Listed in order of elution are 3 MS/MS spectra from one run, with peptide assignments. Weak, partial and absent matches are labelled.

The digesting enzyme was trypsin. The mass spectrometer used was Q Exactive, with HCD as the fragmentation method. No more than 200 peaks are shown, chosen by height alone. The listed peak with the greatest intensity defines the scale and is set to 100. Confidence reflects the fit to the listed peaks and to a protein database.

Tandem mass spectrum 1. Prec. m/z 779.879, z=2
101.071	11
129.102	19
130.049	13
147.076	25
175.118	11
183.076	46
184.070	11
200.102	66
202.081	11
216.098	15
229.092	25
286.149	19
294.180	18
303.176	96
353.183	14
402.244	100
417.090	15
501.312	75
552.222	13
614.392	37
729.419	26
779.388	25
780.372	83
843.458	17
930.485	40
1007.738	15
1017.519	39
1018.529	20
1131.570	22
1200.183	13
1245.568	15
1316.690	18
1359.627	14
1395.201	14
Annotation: 101.071 Imm-Q, 130.049 y1-17, 147.076 y1, 183.076 b2-17, 184.070 internal NS-18, 200.102 b2, 202.081 internal NS, 229.092 internal NN, 286.149 a3, 303.176 y2, 402.244 y3, 501.312 y4, 614.392 y5, 729.419 y6, 843.458 y7, 930.485 y8, 1017.519 y9, 1018.529 y9 13C, 1131.570 y10
Likeliest peptide: AQNNNSSNDLVVRQ
P(correct): 0.99
Calculated mass: 1557.7495 Da

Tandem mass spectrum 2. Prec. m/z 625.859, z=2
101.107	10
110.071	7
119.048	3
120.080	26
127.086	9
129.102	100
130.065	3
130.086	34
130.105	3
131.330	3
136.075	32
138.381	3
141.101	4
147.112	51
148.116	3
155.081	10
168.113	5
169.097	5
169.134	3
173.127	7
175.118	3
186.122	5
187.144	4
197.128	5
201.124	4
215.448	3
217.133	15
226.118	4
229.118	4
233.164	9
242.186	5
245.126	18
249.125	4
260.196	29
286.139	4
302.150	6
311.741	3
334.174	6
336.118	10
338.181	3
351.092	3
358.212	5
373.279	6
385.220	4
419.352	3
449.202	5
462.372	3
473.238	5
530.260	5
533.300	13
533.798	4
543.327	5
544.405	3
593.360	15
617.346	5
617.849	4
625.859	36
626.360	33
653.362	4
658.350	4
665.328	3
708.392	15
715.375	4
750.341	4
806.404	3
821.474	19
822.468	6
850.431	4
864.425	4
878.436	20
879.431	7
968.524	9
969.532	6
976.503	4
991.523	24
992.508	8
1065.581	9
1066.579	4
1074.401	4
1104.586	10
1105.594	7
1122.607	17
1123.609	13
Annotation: none
Likeliest peptide: unknown

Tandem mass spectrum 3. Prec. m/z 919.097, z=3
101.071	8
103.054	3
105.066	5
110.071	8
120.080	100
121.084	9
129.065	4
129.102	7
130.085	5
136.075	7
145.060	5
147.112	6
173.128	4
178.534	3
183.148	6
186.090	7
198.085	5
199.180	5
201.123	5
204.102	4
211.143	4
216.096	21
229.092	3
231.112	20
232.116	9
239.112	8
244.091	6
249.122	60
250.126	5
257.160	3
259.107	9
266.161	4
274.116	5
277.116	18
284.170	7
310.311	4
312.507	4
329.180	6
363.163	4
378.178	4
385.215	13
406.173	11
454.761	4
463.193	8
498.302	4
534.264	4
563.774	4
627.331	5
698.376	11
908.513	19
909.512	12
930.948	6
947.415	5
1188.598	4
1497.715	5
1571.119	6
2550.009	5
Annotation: 101.071 Imm-Q, 110.071 Imm-H, 120.080 Imm-F, 121.084 Imm-F 13C, 129.102 y1-18, 130.085 y1-17, 145.060 internal GS, 147.112 y1, 173.128 internal LS-28, 183.148 internal PL-28, 198.085 internal SQ-18, 201.123 internal LS, 211.143 internal PL, 216.096 internal SQ, 239.112 internal TH, 244.091 internal DQ, 249.122 a2, 250.126 a2 13C, 259.107 b2-18, 266.161 y2-18, 277.116 b2, 284.170 y2, 329.180 internal SQL, 363.163 internal SQF, 385.215 y3, 406.173 b3-18, 454.761 y8^2+, 463.193 b4-18, 498.302 y4, 698.376 y6, 908.513 y8, 909.512 y8 13C, 1497.715 y13
Likeliest peptide: EFFGSSQLSQFMDQTNPLAELTHK
P(correct): 0.90
Calculated mass: 2754.2959 Da